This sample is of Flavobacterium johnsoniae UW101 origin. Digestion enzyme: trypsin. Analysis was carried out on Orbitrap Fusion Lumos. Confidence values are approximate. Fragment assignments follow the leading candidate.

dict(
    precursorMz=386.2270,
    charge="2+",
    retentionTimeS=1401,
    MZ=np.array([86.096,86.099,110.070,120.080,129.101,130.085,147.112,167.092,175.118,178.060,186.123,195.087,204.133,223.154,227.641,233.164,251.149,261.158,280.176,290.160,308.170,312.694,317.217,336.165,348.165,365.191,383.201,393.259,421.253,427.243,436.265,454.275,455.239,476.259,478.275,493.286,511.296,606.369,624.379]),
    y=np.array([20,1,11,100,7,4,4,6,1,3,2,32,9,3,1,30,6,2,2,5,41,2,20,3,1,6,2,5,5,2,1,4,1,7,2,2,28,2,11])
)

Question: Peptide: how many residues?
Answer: It has 7 residues.

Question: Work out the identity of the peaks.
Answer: {"immonium L/I": 86.096, "immonium H": 110.070, "immonium F": 120.080, "y1-H2O": 129.101, "y1-NH3": 130.085, "y1": 147.112, "int. GH-CO": 167.092, "y2-H2O": 186.123, "int. GH": 195.087, "y2": 204.133, "int. HL-CO": 223.154, "y4++": 227.641, "a2": 233.164, "int. HL": 251.149, "b2": 261.158, "int. LGH": 308.170, "y6++": 312.694, "y3": 317.217, "int. GHLG": 365.191, "int. LGHL": 421.253, "a4": 427.243, "y4-H2O": 436.265, "y4": 454.275, "b4": 455.239, "y5": 511.296, "y6": 624.379}

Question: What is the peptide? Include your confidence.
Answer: FLGHLGK
Conf.: confident, 99%
Lower-ranked matches: none

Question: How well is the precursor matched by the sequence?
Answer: A theoretical m/z of 386.2292 puts the error at -5.8 ppm.

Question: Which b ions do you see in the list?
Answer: b2 and b4.

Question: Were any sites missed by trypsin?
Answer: None.

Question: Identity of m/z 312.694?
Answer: The ion observed at m/z 312.694 is y6++. It represents the last 6 residues (LGHLGK), charge 2+.